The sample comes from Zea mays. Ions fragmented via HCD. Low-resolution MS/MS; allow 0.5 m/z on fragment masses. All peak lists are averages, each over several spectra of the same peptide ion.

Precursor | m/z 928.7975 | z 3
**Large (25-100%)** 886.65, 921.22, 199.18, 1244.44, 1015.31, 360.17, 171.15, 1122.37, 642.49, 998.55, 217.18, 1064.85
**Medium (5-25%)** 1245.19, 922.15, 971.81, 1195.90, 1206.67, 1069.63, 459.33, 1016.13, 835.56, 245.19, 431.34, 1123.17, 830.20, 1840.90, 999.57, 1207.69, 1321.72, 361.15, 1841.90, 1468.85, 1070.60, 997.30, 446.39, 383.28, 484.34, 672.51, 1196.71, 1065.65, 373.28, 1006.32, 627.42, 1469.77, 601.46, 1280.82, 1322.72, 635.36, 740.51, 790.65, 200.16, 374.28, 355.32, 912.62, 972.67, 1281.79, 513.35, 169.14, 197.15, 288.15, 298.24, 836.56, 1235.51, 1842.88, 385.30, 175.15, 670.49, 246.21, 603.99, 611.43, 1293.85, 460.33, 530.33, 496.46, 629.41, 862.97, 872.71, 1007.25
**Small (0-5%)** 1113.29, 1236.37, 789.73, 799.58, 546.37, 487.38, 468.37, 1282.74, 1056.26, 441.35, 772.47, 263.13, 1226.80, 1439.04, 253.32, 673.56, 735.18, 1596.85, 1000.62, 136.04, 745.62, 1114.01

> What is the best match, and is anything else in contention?
VVVPFDVSTPFQFDHAYYANLQAR
Conf.: 0.99
Alternatives: none in contention

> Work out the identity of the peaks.
136.04 [imm(Y)] | 171.15 [a2] | 175.15 [y1] | 199.18 [b2] | 298.24 [b3] | 487.38 [y4] | 601.46 [y5] | 603.99 [y10^2+] | 629.41 [a6] | 672.51 [y6] | 673.56 [y6 isotope] | 735.18 [y12^2+] | 835.56 [y7] | 836.56 [y7 isotope] | 872.71 [y14^2+] | 921.22 [y15^2+] | 971.81 [y16^2+] | 998.55 [y8] | 999.57 [y8 isotope] | 1015.31 [y17^2+] | 1064.85 [y18^2+] | 1069.63 [y9] | 1070.60 [y9 isotope] | 1122.37 [y19^2+] | 1195.90 [y20^2+] | 1206.67 [y10] | 1207.69 [y10 isotope] | 1244.44 [y21^2+] | 1293.85 [y22^2+] | 1321.72 [y11] | 1322.72 [y11 isotope] | 1468.85 [y12] | 1469.77 [y12 isotope] | 1596.85 [y13] | 1840.90 [y15] | 1841.90 [y15 isotope]

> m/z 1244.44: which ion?
The ion y21^2+ accounts for m/z 1244.44: the last 21 residues (PFDVSTPFQFDHAYYANLQAR), charge 2+.

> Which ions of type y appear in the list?
y1, y4, y5, y6, y7, y8, y9, y10, y11, y12, y13, y14, y15, y16, y17, y18, y19, y20, y21 and y22.